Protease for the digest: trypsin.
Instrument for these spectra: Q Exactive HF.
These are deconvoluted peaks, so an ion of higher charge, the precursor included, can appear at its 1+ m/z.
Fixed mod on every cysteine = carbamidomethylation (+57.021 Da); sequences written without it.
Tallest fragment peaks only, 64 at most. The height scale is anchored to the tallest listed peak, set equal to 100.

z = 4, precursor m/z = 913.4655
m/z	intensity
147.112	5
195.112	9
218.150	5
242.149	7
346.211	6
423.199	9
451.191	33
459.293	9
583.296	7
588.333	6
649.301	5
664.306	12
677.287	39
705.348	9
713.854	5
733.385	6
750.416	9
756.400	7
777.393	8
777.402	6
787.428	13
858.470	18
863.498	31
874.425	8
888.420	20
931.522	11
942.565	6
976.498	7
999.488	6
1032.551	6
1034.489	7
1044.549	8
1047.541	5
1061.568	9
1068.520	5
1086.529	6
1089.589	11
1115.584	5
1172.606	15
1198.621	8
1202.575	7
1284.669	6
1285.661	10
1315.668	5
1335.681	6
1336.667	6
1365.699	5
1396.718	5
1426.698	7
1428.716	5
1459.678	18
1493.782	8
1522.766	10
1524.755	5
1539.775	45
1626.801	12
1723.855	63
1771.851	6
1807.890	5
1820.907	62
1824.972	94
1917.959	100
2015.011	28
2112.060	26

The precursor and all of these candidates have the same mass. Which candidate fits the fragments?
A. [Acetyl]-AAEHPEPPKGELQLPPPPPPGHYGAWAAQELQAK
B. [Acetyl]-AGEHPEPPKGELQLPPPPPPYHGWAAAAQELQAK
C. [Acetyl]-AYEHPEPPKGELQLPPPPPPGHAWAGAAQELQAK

The answer is [Acetyl]-AAEHPEPPKGELQLPPPPPPGHYGAWAAQELQAK, option A. Matched b and y ions stand at 23 for A, 7 for B and 8 for C.

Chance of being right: 99%
Peak labels: y1+ 147.112, int PP 195.112, y2+ 218.150, int LQ 242.149, y3+ 346.211, a4+ 423.199, b4+ 451.191, y4+ 459.293, int PPPPGH 583.296, y5+ 588.333, b6+ 677.287, b13-NH3++ 705.348, b13++ 713.854, y7+ 787.428, y8+ 858.470, b9+ 999.488, y9+ 1044.549, y20-H2O++ 1047.541, y10+ 1115.584, y11+ 1172.606, y12+ 1335.681, b13+ 1426.698, b14-NH3+ 1522.766, b14+ 1539.775, y15+ 1626.801, y16+ 1723.855, y17+ 1820.907, y18+ 1917.959, y19+ 2015.011, y20+ 2112.060